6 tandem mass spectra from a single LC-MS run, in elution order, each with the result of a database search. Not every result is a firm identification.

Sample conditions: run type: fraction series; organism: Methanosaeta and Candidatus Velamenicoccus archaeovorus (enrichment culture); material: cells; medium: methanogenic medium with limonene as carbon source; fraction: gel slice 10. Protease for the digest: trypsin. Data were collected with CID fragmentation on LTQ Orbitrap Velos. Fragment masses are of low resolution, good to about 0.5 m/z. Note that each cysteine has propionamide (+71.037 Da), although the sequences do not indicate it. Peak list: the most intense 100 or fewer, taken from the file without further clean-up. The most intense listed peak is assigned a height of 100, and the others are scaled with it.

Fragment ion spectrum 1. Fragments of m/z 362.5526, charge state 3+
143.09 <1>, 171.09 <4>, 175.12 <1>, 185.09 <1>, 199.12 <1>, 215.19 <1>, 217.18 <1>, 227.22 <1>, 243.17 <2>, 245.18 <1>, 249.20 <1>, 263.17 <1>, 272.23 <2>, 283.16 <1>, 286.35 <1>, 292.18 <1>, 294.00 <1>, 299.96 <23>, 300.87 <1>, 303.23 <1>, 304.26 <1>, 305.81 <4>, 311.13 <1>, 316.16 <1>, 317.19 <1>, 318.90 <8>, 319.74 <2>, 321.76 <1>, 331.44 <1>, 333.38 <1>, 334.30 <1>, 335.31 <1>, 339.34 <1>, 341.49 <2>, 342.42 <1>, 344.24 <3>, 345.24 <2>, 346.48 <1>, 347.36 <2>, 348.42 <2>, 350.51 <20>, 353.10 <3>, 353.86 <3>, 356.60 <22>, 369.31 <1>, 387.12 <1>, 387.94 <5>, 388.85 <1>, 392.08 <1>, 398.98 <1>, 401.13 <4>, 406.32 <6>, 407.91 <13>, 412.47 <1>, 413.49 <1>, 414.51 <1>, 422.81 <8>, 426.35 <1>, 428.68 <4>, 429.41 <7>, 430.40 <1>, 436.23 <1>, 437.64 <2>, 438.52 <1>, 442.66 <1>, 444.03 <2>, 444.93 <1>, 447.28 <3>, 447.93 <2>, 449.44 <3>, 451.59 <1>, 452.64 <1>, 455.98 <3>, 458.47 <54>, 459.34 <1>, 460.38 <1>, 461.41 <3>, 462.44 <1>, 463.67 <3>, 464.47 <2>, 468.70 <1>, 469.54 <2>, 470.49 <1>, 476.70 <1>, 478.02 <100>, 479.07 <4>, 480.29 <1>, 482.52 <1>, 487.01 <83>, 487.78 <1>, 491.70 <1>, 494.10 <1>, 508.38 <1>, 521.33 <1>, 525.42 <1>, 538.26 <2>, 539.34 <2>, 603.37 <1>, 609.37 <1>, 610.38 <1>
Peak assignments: y6^2 350.51, y7^2 407.91, y8^2 458.47, y9^2 487.01, b2 171.09, y8-H2O^3 299.96, y9-H2O^2 478.02, prec-H2O^3 356.60
Interpretation: LGTDGVIVRR (85%)

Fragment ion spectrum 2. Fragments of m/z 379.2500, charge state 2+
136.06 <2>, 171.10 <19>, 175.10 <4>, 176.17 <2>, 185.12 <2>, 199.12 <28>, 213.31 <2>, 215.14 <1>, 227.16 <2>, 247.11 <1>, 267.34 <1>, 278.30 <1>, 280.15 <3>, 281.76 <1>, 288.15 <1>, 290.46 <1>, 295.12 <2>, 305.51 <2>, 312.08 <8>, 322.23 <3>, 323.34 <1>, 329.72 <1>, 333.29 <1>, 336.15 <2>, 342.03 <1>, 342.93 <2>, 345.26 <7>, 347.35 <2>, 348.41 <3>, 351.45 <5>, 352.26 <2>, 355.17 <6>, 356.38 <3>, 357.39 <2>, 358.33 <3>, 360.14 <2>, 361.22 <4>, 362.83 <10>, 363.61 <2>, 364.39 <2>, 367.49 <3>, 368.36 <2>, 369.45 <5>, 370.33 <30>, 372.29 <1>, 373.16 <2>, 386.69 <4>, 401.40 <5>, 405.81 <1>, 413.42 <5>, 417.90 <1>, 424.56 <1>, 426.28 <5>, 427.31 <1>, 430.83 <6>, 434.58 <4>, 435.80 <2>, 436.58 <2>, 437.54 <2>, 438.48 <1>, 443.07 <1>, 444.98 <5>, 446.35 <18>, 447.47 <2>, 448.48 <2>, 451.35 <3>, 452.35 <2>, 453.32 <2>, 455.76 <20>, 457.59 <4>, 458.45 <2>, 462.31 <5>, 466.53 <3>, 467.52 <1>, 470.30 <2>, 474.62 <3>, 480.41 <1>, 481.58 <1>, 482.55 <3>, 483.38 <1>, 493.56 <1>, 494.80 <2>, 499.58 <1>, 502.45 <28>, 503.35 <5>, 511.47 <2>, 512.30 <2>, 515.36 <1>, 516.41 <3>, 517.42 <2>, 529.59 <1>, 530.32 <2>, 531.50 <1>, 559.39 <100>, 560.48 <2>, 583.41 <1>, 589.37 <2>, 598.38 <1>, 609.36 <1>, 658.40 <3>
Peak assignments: y1 175.10, y3 345.26, y4 446.35, y5 559.39, y6 658.40, b2 199.12, b3 312.08, b4 413.42, a2 171.10, prec-H2O^2 370.33, y4 isotope 447.47, y5 isotope 560.48
Interpretation: VVLTGIR (80%)

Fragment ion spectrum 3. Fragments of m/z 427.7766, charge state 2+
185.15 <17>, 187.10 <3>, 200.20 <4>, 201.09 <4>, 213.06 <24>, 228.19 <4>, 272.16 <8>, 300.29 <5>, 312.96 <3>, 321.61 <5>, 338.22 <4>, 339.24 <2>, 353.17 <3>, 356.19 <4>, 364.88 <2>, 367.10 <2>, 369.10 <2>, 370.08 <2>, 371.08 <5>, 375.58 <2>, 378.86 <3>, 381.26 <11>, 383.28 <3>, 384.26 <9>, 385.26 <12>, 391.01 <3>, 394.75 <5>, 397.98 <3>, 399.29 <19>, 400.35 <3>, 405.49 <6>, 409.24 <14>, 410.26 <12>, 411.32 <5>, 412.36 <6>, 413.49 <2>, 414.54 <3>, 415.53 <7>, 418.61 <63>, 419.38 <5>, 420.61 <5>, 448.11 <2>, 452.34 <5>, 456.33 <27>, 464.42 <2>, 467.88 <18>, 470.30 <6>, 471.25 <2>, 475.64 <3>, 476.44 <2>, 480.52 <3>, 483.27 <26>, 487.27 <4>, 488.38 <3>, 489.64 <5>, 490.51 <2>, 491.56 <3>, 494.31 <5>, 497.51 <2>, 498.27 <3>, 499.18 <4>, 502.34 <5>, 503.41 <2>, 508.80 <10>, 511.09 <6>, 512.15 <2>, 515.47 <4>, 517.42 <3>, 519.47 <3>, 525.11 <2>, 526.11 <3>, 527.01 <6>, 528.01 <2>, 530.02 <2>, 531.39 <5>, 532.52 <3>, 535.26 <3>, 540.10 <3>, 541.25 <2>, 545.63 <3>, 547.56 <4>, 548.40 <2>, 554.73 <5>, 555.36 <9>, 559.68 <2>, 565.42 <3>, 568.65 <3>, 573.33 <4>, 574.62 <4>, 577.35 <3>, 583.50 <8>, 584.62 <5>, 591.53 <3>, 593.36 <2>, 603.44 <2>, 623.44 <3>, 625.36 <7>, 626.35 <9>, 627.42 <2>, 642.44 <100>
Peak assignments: none
Interpretation: no reliable match

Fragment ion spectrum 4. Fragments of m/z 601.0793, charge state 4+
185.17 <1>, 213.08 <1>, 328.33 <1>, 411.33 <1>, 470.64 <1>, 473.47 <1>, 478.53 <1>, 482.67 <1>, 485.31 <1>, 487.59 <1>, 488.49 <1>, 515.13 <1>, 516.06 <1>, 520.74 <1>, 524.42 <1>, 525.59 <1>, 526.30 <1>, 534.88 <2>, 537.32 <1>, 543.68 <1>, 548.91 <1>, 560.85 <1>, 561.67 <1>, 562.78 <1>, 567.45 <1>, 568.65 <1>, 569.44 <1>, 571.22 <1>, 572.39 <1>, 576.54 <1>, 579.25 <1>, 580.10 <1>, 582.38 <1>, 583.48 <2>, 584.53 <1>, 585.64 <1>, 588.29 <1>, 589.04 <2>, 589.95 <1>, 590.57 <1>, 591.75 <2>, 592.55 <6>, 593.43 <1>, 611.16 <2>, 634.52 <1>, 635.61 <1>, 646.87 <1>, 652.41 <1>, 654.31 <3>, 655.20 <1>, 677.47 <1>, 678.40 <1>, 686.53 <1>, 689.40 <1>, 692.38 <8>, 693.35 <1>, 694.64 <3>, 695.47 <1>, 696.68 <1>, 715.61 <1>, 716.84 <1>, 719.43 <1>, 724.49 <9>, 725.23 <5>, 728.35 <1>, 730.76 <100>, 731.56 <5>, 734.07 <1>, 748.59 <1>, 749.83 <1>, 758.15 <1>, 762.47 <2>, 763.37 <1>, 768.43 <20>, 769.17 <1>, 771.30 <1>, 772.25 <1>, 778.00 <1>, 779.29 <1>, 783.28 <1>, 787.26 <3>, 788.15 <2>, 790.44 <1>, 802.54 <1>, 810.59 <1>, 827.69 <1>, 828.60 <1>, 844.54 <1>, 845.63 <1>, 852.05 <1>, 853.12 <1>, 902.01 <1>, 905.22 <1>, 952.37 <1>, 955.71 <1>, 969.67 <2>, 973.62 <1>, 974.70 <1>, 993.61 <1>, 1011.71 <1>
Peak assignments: y6 692.38, y18^3 654.31, y20^3 730.76, y21^3 768.43, y6 isotope 693.35
Interpretation: VLDNGTVQKPEVKEGDVVLYAK (80%)

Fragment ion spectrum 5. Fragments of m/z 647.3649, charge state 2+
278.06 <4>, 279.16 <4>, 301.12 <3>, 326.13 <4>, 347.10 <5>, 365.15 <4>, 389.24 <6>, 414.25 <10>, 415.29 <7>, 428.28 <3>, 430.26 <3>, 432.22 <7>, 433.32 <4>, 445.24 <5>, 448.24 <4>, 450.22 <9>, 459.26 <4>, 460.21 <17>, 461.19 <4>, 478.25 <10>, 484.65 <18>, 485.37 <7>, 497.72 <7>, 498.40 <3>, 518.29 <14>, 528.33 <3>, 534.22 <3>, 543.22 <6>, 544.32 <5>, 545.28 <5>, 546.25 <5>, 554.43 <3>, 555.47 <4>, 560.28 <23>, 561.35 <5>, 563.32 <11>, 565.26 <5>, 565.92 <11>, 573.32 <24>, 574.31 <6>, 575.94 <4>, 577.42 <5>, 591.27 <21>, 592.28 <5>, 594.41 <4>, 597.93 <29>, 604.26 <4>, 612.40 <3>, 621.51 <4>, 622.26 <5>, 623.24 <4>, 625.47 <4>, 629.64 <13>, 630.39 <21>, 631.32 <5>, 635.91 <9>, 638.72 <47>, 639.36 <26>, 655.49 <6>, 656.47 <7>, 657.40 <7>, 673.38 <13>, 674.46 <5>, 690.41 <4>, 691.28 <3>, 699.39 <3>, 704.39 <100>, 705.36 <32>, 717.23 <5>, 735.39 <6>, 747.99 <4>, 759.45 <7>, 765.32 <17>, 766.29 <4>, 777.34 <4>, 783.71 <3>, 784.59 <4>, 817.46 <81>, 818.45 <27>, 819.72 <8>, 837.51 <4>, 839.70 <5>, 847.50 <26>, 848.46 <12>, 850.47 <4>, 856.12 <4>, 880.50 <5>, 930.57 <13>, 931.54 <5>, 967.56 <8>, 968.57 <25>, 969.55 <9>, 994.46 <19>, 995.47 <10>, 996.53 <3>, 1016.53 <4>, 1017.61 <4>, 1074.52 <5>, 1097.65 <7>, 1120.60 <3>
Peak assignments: none
Interpretation: unidentified

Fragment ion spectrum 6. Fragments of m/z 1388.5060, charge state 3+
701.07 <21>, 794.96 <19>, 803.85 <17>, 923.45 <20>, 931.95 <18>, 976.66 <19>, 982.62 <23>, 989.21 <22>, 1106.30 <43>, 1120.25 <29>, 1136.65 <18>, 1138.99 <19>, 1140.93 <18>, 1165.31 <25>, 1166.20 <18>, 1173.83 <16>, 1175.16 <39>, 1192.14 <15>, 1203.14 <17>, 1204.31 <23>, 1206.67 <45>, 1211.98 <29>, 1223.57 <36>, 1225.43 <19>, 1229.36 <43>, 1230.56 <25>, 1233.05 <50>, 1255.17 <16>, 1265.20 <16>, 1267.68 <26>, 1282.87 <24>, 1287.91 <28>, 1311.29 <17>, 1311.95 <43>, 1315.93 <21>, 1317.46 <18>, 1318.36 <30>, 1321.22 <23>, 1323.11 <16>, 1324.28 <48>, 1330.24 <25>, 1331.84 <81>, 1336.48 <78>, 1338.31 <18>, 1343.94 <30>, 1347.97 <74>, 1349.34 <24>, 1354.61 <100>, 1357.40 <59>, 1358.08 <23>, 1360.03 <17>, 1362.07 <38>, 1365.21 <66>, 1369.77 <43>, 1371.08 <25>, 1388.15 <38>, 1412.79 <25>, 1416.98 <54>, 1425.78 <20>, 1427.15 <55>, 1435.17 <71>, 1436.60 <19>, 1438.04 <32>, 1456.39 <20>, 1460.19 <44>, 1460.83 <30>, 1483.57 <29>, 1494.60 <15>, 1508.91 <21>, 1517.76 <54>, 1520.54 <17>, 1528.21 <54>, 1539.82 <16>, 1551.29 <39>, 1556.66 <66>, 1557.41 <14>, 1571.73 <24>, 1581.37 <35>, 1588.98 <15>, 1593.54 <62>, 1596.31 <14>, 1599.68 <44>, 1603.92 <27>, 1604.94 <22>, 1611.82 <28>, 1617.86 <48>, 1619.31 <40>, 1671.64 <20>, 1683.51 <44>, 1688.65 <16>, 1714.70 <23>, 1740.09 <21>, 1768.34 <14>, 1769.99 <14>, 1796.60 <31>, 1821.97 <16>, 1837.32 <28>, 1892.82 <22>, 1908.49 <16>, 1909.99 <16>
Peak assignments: none
Interpretation: none found